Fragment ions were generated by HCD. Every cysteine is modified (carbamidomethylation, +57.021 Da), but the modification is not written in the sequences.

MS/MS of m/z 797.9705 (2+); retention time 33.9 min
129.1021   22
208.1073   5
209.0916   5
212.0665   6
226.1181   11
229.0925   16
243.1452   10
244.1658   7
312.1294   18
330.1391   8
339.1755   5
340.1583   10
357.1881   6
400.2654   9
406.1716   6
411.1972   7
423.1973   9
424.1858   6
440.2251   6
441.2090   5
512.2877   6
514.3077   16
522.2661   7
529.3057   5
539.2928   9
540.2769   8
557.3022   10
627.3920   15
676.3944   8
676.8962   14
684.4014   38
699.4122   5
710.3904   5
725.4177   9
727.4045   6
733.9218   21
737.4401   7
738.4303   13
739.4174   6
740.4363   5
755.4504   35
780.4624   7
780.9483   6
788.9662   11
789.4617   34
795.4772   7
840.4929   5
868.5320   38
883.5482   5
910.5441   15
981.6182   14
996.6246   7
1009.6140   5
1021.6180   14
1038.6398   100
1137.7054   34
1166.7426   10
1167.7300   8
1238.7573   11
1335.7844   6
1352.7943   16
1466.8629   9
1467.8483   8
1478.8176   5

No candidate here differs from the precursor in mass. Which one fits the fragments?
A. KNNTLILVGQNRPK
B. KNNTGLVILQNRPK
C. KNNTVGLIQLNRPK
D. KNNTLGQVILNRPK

KNNTVGLIQLNRPK, option C. Matched b and y ions stand at 13 for A, 16 for B, 19 for C and 13 for D.

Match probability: 99%
Annotation: 129.1021 (y_1-H2O), 226.1181 (b_2-NH3), 229.0925 (internal NN), 243.1452 (b_2), 244.1658 (y_2), 312.1294 (internal NNT-H2O), 330.1391 (internal NNT), 339.1755 (b_3-H2O), 340.1583 (b_3-NH3), 357.1881 (b_3), 400.2654 (y_3), 440.2251 (b_4-H2O), 441.2090 (b_4-NH3), 514.3077 (y_4), 529.3057 (a_5), 539.2928 (b_5-H2O), 540.2769 (b_5-NH3), 557.3022 (b_5), 627.3920 (y_5), 676.3944 (b_12²⁺), 676.8962 (y_12²⁺), 699.4122 (a_7), 710.3904 (b_7-NH3), 725.4177 (y_13-NH3²⁺), 727.4045 (b_7), 733.9218 (y_13²⁺), 738.4303 (y_6-NH3), 755.4504 (y_6), 788.9662 (p-H2O²⁺), 789.4617 (p-NH3²⁺), 840.4929 (b_8), 868.5320 (y_7), 981.6182 (y_8), 1021.6180 (y_9-NH3), 1038.6398 (y_9), 1137.7054 (y_10), 1238.7573 (y_11), 1335.7844 (y_12-NH3), 1352.7943 (y_12)